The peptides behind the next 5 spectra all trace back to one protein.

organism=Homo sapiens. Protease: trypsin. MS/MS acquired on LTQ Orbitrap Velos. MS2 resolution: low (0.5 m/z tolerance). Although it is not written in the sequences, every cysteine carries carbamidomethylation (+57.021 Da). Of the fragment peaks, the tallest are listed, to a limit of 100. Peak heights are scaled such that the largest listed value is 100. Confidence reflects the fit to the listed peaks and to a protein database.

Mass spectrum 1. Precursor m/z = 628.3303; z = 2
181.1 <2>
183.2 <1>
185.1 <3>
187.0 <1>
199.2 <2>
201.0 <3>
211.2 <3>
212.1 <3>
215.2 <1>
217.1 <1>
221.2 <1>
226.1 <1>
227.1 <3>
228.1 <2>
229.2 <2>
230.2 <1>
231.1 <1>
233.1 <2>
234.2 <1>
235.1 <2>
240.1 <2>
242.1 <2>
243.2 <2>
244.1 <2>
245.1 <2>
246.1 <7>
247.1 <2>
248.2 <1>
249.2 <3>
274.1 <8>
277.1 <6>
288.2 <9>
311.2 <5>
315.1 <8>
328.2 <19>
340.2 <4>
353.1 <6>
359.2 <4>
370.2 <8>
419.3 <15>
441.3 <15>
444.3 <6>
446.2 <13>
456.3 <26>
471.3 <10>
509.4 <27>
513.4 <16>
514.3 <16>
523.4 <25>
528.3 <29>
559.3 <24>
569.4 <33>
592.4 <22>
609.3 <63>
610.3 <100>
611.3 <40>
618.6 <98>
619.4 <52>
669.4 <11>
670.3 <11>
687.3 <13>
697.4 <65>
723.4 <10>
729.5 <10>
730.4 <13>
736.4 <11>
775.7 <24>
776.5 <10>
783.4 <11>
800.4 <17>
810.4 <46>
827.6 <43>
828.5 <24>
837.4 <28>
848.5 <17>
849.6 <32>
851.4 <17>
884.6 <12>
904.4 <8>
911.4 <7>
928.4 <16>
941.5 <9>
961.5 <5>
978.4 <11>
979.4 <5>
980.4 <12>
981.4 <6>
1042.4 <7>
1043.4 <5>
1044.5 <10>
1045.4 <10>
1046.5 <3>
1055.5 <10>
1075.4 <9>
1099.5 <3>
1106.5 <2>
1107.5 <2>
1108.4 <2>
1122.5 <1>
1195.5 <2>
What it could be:
- AENMIQLQFR(+6.02) 0.99
Peak assignments: 181.1: y1; 328.2: y2; 456.3: y3; 569.4: y4; 697.4: y5; 810.4: y6; 941.5: y7; 471.3: y7^2+; 1055.5: y8; 528.3: y8^2+; 201.0: b2; 315.1: b3; 446.2: b4; 559.3: b5; 687.3: b6; 800.4: b7; 928.4: b8; 1075.4: b9; 311.2: y2-NH3; 670.3: b6-NH3; 783.4: b7-NH3; 911.4: b8-NH3

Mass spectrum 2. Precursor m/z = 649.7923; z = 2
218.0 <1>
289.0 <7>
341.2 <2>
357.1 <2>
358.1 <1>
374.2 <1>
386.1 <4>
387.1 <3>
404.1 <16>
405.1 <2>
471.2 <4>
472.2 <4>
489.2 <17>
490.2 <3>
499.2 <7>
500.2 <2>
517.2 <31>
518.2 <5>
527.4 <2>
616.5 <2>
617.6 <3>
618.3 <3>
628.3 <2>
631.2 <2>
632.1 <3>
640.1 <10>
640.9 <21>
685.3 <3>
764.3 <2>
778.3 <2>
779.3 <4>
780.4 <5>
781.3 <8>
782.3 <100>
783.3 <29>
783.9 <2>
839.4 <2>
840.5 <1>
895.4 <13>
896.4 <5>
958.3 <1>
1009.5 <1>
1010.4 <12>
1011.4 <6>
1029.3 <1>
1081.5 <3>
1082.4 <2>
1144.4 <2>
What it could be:
- CGADIPSQEADK(+8.01) 0.99
Peak assignments: 341.2: y3; 685.3: y6; 782.3: y7; 895.4: y8; 1010.4: y9; 1081.5: y10; 218.0: b2; 289.0: b3; 404.1: b4; 517.2: b5; 958.3: b9; 1029.3: b10; 1144.4: b11; 764.3: y7-H2O; 386.1: b4-H2O; 499.2: b5-H2O; 489.2: a5; 640.9: parent-H2O^2+; 405.1: b4 13C; 518.2: b5 13C; 783.3: y7 13C; 896.4: y8 13C; 1082.4: y10 13C

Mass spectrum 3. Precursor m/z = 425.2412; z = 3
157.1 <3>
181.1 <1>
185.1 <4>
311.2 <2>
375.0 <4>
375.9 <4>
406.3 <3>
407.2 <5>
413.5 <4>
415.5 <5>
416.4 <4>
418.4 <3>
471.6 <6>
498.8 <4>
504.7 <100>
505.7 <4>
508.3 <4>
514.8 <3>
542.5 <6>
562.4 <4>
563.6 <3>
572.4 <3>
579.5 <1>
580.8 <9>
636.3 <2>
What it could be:
- IK(+4.03)MFNQDIEK(+4.03) 0.99
Peak assignments: 508.3: y4; 636.3: y5; 375.9: y6^2+; 514.8: y8^2+; 580.8: y9^2+; 562.4: b9^2+

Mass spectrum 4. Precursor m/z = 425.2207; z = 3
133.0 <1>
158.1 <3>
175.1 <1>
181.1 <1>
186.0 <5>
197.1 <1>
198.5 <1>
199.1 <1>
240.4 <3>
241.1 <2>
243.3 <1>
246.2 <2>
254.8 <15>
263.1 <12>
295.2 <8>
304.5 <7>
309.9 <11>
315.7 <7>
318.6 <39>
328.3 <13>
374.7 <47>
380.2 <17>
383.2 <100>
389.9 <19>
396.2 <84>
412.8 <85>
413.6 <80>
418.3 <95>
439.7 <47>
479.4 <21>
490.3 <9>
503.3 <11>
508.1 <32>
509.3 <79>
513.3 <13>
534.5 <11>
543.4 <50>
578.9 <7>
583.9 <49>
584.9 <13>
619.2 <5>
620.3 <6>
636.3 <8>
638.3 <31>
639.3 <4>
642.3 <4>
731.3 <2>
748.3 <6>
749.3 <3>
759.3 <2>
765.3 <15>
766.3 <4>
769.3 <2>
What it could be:
- CR(+6.02)GQQEITNR(+6.02) 0.99
Peak assignments: 181.1: y1; 396.2: y3; 509.3: y4; 638.3: y5; 380.2: b3; 508.1: b4; 254.8: b4^2+; 636.3: b5; 318.6: b5^2+; 765.3: b6; 383.2: b6^2+; 439.7: b7^2+; 490.3: b8^2+; 620.3: y5-H2O; 619.2: b5-NH3; 748.3: b6-NH3; 639.3: y5 13C; 749.3: b6-NH3 13C

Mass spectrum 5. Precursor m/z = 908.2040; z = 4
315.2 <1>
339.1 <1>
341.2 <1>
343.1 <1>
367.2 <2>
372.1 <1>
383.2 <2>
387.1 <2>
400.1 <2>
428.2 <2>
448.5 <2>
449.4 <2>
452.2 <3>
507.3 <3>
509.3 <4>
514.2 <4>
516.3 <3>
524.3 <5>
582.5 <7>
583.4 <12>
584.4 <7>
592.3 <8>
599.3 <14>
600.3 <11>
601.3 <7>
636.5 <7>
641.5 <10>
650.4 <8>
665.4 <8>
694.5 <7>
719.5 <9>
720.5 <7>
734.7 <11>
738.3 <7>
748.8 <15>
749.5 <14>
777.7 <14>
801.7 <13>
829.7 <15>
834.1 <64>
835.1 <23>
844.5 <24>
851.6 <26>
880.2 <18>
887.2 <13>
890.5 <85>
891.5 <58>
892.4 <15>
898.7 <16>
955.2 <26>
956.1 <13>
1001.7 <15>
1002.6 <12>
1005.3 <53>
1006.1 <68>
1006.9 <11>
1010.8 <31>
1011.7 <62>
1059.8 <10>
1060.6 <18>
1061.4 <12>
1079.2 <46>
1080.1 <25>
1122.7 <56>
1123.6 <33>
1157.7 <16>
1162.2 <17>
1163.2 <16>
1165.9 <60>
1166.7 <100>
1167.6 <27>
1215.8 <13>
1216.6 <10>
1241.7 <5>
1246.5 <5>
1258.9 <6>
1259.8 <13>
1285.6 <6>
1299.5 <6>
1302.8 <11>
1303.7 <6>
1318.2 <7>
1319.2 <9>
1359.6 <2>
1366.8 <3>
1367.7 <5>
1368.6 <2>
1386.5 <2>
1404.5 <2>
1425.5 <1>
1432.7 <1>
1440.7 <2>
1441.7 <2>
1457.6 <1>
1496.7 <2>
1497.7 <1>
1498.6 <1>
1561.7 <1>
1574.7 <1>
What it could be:
- LNSHFPSNESSVSSFTEIGIHLNAYFLETSK(+8.01)R(+10.01) 0.99
Peak assignments: 509.3: y4; 898.7: y7; 1246.5: y10; 1359.6: y11; 890.5: y15^2+; 955.2: y16^2+; 1079.2: y18^2+; 1122.7: y19^2+; 1165.9: y20^2+; 777.7: y20^3+; 1215.8: y21^2+; 1302.8: y23^2+; 1060.6: y28^3+; 452.2: b4; 599.3: b5; 449.4: b8^2+; 1299.5: b12; 650.4: b12^2+; 1010.8: b19^2+; 1366.8: b25^2+; 748.8: y19^3+ or y12^2+; 1005.3: y17^2+ or y27-H2O^3+

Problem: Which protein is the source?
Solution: Interferon-induced GTP-binding protein Mx2 (MX2, P20592).

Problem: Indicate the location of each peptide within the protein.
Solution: CRGQQEITNR (327-336), CGADIPSQEADK (407-418), IKMFNQDIEK (426-435), AENMIQLQFR (564-573), LNSHFPSNESSVSSFTEIGIHLNAYFLETSKR (609-640).

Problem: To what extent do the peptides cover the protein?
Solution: A total of 74 of 715 residues (10%).